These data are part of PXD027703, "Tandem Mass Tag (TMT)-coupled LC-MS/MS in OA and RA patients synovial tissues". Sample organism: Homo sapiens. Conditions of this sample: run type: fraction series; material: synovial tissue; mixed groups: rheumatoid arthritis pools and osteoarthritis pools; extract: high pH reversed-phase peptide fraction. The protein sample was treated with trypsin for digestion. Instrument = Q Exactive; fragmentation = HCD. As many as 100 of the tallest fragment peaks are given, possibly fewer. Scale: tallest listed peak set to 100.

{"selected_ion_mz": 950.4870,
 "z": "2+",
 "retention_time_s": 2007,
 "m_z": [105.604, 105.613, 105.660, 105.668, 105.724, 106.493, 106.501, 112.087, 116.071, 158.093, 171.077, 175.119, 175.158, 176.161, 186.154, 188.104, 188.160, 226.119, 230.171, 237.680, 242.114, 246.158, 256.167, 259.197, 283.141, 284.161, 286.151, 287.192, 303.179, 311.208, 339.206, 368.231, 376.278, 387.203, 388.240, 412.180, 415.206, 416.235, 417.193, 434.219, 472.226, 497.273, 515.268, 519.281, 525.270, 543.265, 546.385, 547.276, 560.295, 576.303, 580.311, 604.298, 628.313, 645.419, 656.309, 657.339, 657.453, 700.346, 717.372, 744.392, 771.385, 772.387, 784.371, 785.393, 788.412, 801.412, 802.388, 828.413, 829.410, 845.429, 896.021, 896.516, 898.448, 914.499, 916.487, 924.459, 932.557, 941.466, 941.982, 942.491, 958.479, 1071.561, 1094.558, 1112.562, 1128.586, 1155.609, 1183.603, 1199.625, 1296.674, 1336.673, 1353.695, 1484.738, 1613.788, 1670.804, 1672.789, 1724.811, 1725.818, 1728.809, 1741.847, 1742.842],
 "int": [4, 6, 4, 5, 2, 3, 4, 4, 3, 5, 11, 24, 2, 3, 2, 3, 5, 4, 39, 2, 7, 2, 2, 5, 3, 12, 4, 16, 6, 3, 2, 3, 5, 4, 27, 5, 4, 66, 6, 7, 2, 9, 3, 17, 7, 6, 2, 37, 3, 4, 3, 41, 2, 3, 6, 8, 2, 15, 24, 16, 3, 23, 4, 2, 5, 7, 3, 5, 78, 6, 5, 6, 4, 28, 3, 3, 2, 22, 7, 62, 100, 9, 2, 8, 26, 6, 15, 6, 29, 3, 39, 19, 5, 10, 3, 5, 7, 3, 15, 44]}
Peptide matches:
1. [+229.1629]-GEMGPAGIP[+15.9949]GAP[+15.9949]GLMGAR, fair
2. [+229.1629]-GEMGPAGIP[+15.9949]GAPGLM[+15.9949]GAR, speculative
Neutral mass: 1898.959 Da
Annotated peaks (top candidate):
175.119: y1
246.158: y2
303.179: y3
434.219: y4
717.372: y7
788.412: y8
845.429: y9
958.479: y10
1071.561: y11
1128.586: y12
1199.625: y13
1296.674: y14
1353.695: y15
1484.738: y16
1613.788: y17
287.192: b1
416.235: b2
547.276: b3
604.298: b4
772.387: b6
829.410: b7
942.491: b8
1112.562: b10
1183.603: b11
158.093: y1-NH3
286.151: y3-NH3
417.193: y4-NH3
700.346: y7-NH3
771.385: y8-NH3
828.413: y9-NH3
1336.673: y15-NH3
1094.558: b10-H2O
259.197: a1
388.240: a2
519.281: a3
576.303: a4
744.392: a6
801.412: a7
914.499: a8
1155.609: a11
941.982: precursor-NH3(2+)
171.077: internal P[+15.9949]G
226.119: internal GPA
242.114: internal P[+15.9949]GA
283.141: internal GPAG
284.161: internal GIP[+15.9949]
339.206: internal PAGI
472.226: internal P[+15.9949]GLMG
525.270: internal P[+15.9949]GAP[+15.9949]GL
543.265: internal P[+15.9949]GLMGA
112.087: imm. R-NH3
230.171: intact tag